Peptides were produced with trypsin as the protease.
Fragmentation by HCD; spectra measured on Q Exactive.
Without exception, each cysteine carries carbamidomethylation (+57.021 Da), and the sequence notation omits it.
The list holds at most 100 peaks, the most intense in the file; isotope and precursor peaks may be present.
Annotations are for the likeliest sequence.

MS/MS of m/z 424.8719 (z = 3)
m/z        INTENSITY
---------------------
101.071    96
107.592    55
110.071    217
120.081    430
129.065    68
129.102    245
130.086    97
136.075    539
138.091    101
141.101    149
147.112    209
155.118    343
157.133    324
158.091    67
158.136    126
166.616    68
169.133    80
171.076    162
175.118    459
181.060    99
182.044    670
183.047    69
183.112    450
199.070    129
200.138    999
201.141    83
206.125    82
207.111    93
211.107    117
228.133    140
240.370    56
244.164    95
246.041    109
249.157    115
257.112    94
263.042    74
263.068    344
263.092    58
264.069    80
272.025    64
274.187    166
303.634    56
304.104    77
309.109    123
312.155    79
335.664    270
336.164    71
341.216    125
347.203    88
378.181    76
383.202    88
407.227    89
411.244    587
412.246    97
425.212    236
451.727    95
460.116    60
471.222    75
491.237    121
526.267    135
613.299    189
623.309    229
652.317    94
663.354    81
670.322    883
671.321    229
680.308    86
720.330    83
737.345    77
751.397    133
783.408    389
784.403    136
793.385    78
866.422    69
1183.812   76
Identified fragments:
| m/z | ion |
|---|---|
| 175.118 | y1 |
| 274.187 | y2 |
| 411.244 | y3 |
| 206.125 | y3++ |
| 526.267 | y4 |
| 613.299 | y5 |
| 670.322 | y6 |
| 335.664 | y6++ |
| 783.408 | y7 |
| 228.133 | b2 |
| 158.091 | y1-NH3 |
| 652.317 | y6-H2O |
| 383.202 | y7-H2O++ |
| 211.107 | b2-NH3 |
| 200.138 | a2 |
| 110.071 | immonium H |
| 201.141 | a2 isotope |
| 336.164 | y6++ isotope |
| 412.246 | y3 isotope |
| 671.321 | y6 isotope |
Match: NLDM(+15.99)LGSDHVR
Confidence: 99%
Modifications: oxidation on M4; Formula: C51H85N17O19S; Precursor error: +0.8 ppm; Share of listed intensity explained: 40%